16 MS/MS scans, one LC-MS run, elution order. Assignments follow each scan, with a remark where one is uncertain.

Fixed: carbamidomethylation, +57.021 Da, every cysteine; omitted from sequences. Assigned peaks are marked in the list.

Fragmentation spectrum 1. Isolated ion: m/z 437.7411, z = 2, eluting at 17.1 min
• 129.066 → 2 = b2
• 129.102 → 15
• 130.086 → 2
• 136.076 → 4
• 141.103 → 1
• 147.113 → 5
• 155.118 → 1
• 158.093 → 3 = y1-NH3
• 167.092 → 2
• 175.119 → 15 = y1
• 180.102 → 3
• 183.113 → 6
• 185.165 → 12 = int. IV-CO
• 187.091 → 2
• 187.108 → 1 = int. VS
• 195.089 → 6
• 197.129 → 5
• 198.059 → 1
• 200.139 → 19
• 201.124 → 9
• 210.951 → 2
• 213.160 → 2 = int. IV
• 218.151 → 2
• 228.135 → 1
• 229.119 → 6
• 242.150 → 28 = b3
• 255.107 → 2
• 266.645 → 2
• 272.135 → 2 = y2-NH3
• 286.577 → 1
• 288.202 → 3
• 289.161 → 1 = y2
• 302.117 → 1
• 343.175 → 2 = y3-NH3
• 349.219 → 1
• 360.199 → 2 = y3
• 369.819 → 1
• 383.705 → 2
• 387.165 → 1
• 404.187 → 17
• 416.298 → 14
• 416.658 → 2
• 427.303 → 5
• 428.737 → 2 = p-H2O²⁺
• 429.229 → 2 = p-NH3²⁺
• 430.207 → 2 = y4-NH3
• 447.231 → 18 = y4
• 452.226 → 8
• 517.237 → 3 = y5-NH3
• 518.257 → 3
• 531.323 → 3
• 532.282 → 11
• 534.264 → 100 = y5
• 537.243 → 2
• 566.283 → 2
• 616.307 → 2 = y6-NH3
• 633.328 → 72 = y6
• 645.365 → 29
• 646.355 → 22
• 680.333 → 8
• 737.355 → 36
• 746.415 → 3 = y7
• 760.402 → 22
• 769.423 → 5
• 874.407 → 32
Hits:
1. GAIVSSANR, very high
Formula: C35H63N13O13; Backbone bonds with an ion: 7 of 8; Protein's organism: Plasmodium falciparum
Looks chimeric with: HGLDNYR [z=2] - b2 195.089, y3 452.226, b5 537.243, y5 680.333, y6 737.355

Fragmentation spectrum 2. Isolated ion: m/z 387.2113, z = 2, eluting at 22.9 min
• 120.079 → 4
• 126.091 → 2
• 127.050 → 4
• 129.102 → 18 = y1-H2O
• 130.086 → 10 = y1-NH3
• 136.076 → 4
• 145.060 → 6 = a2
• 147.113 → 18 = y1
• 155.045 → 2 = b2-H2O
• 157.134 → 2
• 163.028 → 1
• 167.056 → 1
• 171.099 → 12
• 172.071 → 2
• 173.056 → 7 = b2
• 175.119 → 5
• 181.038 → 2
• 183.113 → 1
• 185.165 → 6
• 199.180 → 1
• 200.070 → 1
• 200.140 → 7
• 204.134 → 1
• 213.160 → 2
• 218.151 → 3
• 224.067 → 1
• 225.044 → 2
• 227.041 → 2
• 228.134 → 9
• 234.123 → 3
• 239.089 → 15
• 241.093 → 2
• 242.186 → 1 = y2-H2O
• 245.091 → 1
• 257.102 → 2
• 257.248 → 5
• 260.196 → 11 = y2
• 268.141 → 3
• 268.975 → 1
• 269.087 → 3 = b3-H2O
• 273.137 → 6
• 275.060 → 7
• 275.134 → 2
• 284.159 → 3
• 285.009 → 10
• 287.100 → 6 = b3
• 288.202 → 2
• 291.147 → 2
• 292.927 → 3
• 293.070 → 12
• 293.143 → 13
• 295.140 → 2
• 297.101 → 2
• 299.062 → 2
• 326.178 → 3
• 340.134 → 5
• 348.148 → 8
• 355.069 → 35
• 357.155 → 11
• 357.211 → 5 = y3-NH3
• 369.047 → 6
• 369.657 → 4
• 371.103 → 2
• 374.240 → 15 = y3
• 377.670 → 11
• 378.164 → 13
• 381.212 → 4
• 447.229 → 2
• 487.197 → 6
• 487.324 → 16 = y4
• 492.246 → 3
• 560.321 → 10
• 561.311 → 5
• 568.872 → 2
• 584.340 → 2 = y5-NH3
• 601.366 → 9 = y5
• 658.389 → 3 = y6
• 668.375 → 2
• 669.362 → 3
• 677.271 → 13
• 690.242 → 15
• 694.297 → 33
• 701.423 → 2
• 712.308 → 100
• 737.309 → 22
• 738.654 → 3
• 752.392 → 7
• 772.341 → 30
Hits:
1. DGNINIK, high
Formula: C32H56N10O12; Backbone bonds with an ion: 6 of 6

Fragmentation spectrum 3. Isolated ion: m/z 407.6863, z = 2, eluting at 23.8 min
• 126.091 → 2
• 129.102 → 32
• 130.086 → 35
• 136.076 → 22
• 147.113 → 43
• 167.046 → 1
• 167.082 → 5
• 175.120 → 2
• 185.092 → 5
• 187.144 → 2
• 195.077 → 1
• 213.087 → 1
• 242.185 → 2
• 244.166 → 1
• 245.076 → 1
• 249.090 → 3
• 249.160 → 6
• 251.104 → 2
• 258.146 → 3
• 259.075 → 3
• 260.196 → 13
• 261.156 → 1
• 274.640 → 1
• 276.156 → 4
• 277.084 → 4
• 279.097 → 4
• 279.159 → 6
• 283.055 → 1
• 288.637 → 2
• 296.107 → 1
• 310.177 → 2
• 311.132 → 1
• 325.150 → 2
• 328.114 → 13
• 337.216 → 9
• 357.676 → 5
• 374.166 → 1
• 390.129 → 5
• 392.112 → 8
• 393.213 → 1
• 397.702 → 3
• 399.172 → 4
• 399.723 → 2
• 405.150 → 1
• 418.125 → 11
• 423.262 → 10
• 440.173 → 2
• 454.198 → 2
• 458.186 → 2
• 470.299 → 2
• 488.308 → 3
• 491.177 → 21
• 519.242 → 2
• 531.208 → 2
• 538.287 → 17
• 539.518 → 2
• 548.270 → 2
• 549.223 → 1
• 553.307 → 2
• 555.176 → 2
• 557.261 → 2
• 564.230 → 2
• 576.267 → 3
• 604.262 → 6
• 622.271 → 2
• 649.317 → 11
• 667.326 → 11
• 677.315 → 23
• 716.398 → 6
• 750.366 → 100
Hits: unassigned

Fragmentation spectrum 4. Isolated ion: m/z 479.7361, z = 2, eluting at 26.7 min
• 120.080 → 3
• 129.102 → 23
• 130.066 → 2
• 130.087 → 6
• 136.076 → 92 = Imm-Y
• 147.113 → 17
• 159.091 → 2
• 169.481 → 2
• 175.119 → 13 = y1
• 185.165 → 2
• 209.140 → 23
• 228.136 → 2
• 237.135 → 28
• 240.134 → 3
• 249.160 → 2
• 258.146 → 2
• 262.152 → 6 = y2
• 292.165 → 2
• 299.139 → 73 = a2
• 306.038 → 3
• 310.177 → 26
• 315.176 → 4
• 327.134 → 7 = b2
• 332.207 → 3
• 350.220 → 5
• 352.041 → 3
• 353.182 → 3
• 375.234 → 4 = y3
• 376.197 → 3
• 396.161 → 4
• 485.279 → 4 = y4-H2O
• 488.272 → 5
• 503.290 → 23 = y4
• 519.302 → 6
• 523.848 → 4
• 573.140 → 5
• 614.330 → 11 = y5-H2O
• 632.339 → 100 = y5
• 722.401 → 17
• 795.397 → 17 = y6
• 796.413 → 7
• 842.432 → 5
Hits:
1. YYEQLSR, very high
Formula: C43H63N11O14; Backbone bonds with an ion: 6 of 6; Protein's organism: Plasmodium falciparum

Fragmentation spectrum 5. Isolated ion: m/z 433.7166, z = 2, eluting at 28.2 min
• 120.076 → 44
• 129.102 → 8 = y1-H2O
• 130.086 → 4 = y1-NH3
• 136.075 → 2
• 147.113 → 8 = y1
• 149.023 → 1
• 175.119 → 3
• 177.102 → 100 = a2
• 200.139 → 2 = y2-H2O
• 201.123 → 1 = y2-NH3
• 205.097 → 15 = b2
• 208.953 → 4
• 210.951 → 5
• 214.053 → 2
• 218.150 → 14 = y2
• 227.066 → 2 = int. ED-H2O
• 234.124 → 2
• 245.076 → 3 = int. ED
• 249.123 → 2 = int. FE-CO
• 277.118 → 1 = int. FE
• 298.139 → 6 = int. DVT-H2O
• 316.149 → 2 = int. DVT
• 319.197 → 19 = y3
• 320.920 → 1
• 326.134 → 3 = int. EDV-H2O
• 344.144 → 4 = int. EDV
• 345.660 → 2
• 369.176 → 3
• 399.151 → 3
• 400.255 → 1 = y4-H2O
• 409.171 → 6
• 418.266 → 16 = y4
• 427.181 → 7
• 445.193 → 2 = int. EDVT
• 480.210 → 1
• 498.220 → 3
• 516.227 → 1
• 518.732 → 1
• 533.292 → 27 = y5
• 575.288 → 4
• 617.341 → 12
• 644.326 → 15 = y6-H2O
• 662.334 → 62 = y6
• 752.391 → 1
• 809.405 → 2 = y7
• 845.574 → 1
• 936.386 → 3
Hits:
1. GFEDVTAK, very high
Formula: C38H59N9O14; Backbone bonds with an ion: 7 of 7; Protein's organism: Plasmodium falciparum

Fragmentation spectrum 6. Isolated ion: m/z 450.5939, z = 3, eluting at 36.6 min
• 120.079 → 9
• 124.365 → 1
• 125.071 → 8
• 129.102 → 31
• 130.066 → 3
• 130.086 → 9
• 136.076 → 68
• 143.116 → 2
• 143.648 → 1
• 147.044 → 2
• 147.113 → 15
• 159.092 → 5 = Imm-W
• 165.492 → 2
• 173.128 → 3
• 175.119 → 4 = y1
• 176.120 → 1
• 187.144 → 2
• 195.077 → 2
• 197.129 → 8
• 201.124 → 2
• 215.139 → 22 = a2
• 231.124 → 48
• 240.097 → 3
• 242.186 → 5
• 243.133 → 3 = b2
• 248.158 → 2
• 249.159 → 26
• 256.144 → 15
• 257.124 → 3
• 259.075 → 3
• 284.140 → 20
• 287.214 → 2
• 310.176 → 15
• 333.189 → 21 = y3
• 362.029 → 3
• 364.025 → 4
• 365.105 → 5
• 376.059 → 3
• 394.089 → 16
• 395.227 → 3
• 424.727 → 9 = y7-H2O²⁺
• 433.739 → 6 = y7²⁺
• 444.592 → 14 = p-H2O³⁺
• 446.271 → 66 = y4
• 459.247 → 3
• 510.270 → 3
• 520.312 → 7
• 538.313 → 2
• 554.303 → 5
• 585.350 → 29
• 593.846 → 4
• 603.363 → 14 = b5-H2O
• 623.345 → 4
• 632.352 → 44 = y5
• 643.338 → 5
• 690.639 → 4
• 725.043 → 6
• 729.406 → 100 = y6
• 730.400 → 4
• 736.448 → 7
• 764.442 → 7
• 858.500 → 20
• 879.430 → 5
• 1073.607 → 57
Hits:
1. ELLKHPWITGR, high
Formula: C63H100N18O15; Backbone bonds with an ion: 7 of 10; Protein's organism: Plasmodium falciparum

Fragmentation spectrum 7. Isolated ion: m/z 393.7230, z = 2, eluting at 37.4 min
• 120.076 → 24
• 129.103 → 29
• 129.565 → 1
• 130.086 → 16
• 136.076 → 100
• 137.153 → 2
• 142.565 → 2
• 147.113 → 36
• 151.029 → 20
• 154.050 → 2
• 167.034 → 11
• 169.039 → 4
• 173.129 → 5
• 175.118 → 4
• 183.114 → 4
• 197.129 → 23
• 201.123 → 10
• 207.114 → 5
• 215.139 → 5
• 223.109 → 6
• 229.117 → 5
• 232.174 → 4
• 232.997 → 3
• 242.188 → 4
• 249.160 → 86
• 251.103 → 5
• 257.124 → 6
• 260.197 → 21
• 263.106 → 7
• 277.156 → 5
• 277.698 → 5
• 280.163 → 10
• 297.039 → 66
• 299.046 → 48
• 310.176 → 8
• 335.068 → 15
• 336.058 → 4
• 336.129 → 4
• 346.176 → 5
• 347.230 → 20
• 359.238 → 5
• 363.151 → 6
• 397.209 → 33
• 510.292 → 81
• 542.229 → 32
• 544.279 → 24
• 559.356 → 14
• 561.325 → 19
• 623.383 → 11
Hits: none found

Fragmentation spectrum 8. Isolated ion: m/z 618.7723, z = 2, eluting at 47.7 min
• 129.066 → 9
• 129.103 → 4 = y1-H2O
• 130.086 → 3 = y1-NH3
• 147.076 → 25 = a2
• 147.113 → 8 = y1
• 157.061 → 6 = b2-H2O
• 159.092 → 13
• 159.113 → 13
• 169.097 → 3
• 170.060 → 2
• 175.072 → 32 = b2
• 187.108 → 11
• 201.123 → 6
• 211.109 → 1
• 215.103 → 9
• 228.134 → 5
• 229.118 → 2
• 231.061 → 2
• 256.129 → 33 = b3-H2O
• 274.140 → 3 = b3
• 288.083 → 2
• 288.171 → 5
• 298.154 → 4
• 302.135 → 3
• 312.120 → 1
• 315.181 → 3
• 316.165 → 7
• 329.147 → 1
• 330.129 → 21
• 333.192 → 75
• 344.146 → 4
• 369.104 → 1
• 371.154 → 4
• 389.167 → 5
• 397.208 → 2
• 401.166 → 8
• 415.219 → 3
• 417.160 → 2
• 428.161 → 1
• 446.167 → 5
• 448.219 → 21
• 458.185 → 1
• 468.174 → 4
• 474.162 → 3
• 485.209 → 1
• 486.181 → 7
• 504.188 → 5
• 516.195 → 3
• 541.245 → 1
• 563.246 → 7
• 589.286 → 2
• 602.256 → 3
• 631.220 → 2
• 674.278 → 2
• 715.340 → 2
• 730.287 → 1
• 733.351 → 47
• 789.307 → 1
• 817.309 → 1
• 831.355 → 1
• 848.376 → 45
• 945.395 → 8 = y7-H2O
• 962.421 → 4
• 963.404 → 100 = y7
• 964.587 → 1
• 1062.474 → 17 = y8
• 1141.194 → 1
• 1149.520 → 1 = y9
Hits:
1. SSVYFDEFDK, very low
Looks chimeric with: SSVNDIGDDWK [z=2] - y2 333.192, y3 448.219, y4 563.246, y6 733.351, y7 848.376, y8 962.421

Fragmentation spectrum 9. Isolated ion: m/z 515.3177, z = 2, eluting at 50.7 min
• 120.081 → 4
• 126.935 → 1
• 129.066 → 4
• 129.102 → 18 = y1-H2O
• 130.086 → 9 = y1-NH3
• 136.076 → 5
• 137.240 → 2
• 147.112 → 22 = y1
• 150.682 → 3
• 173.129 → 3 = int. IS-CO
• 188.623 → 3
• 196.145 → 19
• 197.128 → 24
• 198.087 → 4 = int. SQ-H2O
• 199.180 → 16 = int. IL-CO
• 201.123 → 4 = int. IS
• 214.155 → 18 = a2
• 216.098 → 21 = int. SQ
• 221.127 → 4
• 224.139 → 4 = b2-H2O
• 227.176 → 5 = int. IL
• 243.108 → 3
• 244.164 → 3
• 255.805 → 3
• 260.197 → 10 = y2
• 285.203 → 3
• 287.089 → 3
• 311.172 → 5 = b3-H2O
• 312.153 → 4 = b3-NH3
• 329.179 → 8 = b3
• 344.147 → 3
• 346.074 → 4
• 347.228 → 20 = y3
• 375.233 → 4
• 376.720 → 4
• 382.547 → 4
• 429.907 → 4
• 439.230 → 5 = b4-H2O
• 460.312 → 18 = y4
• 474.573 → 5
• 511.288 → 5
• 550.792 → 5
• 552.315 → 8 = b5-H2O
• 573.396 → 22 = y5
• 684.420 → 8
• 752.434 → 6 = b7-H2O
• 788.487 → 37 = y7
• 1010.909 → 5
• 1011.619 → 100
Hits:
1. QISQILSIK, very high
Formula: C46H84N12O14; Backbone bonds with an ion: 7 of 8; Protein's organism: Plasmodium falciparum

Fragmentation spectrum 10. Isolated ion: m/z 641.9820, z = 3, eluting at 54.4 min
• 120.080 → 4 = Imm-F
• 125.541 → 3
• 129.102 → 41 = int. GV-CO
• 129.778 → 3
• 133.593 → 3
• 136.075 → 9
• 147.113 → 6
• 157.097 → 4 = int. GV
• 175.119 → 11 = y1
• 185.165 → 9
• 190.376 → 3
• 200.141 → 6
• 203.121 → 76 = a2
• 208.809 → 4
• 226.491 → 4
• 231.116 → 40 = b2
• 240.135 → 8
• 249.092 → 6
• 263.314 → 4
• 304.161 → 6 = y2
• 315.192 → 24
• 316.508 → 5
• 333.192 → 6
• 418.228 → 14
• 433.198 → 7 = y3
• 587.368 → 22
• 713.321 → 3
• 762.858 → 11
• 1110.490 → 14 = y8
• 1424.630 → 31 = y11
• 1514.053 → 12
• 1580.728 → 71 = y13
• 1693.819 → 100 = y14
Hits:
1. MVLGVGEKECQFLEER, high
Formula: C82H134N22O27S2; Backbone bonds with an ion: 7 of 15; Protein's organism: Plasmodium falciparum

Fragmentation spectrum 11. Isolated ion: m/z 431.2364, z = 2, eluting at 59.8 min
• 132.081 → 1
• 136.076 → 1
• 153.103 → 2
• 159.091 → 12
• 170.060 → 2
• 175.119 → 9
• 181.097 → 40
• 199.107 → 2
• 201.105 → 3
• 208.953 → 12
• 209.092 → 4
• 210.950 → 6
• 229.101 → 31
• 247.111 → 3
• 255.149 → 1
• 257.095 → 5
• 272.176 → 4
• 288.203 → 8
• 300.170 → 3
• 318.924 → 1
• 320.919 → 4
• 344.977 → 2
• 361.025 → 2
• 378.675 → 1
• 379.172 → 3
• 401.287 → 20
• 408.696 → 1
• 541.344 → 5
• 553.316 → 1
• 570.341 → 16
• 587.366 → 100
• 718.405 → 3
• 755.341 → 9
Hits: no peptide assigned

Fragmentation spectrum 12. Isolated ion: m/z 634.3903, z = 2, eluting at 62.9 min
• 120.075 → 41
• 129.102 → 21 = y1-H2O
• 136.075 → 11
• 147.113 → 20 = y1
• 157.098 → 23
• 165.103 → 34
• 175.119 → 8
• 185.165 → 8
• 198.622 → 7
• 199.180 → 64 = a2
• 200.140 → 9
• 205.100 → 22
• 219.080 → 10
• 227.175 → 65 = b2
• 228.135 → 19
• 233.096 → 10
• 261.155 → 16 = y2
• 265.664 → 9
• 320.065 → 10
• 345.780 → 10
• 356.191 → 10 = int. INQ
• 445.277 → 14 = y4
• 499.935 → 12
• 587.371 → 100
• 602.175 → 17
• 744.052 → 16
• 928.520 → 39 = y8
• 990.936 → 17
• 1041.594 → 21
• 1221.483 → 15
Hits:
1. LLINQIQALNK, high
Formula: C57H102N16O16; Backbone bonds with an ion: 5 of 10; Protein's organism: Plasmodium falciparum

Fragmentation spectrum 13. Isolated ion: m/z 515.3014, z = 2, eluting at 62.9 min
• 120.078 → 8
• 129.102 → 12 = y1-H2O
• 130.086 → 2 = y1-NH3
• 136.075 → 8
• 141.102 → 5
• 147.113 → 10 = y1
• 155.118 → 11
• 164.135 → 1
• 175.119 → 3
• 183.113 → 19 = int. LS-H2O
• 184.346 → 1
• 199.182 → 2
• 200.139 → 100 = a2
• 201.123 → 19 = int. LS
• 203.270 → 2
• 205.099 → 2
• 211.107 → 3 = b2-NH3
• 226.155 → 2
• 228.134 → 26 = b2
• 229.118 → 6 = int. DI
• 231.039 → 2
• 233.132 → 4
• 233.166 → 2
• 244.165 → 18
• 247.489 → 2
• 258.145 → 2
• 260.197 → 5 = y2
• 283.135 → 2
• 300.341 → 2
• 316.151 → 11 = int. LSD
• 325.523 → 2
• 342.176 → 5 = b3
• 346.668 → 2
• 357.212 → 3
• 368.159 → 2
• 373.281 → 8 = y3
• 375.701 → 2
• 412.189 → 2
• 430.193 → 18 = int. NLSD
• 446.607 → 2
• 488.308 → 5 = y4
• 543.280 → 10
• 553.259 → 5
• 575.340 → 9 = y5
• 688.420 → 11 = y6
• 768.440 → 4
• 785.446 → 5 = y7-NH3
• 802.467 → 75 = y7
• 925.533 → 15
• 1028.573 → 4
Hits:
1. NINLSDIIK, very high
Formula: C45H80N12O15; Backbone bonds with an ion: 7 of 8; Protein's organism: Plasmodium falciparum

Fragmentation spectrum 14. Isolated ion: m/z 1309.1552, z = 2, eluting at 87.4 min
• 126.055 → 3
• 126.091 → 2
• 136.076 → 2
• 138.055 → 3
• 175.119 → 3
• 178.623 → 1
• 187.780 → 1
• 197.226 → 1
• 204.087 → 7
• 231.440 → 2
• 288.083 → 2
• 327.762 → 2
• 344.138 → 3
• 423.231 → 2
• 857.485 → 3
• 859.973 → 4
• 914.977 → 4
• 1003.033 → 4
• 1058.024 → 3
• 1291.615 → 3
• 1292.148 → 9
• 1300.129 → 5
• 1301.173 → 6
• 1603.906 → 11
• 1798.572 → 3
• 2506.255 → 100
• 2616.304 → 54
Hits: unassigned

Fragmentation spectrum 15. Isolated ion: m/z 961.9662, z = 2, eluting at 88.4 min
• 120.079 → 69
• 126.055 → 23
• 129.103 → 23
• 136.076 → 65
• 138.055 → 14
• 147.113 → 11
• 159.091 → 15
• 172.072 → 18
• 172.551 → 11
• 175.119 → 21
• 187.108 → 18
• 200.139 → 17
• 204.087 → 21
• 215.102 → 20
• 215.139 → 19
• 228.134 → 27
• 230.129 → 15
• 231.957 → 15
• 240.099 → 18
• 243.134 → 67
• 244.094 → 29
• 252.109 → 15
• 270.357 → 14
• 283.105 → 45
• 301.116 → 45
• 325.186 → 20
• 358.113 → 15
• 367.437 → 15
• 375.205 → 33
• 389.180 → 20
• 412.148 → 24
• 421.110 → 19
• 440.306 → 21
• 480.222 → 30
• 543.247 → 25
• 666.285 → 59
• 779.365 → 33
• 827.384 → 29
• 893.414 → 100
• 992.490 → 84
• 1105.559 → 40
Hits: not identified

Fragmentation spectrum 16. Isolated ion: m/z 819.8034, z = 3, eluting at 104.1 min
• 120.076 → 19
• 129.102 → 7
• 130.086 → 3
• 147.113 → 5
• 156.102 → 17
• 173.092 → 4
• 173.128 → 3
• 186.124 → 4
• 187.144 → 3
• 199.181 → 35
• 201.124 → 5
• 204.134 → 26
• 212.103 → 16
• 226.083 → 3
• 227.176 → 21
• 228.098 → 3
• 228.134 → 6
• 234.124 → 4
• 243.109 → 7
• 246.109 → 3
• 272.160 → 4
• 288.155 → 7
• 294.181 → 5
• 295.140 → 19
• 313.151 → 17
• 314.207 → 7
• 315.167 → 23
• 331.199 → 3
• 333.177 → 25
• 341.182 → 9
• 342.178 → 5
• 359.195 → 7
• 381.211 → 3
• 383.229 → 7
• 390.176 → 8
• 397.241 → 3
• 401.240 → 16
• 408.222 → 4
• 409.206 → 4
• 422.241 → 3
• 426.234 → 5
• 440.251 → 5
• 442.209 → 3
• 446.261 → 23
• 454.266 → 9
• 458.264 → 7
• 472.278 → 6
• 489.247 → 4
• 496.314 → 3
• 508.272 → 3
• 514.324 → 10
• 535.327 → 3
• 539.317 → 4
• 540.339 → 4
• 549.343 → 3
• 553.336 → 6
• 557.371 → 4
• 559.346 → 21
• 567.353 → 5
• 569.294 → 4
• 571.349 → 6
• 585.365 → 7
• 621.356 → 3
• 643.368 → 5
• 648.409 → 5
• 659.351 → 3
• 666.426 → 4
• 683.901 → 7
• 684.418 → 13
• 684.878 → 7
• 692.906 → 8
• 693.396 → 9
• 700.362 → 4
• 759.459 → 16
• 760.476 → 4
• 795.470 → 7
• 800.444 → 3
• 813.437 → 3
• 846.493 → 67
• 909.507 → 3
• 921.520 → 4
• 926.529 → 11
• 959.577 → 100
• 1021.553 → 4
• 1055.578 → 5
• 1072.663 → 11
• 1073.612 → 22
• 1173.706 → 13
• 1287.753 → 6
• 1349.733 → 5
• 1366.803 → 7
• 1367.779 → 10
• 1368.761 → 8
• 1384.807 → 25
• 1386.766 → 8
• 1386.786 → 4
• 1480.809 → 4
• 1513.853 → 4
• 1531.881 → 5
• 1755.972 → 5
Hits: no confident match

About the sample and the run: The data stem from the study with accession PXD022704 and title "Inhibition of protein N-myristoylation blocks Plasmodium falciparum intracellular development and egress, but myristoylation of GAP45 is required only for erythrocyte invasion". The sample is from Plasmodium falciparum 3D7. The study tests how inhibiting N-myristoyltransferase with IMP-1002 during schizogony affects protein myristoylation in synchronized blood-stage Plasmodium falciparum. Parasites were metabolically labelled with the myristic acid analogue YnMyr for 11 hours (34 to 45 hours post-invasion) in the presence of IMP-1002 or DMSO. Labelled proteins were click-tagged, enriched on neutravidin and quantified label-free, with 3 biological replicates each injected 3 times. enzyme=trypsin. The data come from Q Exactive.